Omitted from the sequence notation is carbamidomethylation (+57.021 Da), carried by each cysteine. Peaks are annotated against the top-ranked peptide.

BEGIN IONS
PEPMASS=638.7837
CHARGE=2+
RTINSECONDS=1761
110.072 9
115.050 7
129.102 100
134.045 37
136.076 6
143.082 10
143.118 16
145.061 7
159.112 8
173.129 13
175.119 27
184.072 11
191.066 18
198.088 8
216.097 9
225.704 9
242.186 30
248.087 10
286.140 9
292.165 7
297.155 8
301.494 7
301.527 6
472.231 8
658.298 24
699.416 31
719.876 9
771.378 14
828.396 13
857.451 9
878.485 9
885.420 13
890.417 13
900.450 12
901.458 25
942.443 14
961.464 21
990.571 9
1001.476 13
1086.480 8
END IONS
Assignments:
134.05: y1
191.07: y2
248.09: y3
472.23: b3
658.30: b5
771.38: b6
828.40: b7
885.42: b8
942.44: b9
Sequence: RWEGELGGGSGGD
Probability: 99%
Mods: none | Molecular formula: C52H77N17O21 | Monoisotopic mass: 1275.5480 Da | Mass error: +3.8 ppm | Share of listed intensity explained: 24% | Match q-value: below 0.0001 | Neutral mass: 1275.553 Da | Stretches of unproven order: R1-E3, G4-E5

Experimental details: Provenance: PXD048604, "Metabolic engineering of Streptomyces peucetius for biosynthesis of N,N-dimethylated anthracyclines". This sample is of Streptomyces peucetius subsp. caesius origin. The proteins had been digested by trypsin. MS2 spectra: HCD, acquired on Q Exactive HF.